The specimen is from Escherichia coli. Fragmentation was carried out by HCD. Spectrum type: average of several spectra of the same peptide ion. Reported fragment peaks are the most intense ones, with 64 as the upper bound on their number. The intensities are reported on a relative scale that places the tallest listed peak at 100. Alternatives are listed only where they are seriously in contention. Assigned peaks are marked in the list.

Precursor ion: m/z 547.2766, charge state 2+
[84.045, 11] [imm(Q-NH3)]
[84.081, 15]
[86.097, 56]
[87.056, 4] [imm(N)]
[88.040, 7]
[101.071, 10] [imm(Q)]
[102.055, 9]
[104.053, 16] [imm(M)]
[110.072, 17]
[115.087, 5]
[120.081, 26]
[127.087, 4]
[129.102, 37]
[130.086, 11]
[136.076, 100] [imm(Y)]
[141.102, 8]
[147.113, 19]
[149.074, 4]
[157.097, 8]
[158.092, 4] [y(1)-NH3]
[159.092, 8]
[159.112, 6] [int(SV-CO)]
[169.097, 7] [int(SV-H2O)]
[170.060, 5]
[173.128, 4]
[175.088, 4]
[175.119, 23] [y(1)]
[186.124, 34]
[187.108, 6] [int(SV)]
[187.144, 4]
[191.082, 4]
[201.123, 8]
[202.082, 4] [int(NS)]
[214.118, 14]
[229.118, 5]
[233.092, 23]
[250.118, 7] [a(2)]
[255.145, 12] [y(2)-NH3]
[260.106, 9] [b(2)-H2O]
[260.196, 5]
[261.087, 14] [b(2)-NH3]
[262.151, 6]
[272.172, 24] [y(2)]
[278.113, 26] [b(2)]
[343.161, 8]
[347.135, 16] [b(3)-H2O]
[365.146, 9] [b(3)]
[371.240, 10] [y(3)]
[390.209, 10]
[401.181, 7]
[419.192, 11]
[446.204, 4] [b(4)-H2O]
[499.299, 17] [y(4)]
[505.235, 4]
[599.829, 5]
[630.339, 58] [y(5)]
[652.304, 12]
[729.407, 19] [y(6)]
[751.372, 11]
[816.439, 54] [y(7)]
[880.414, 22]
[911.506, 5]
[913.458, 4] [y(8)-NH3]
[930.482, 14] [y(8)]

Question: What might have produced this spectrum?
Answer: YNSVMQVPR
Estimated probability: 99%

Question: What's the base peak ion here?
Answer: m/z 136.076 is assigned as imm(Y), that is, the immonium ion of tyrosine.

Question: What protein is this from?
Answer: Large ribosomal subunit protein uL5 (rplE, P62399), residues 22 to 30.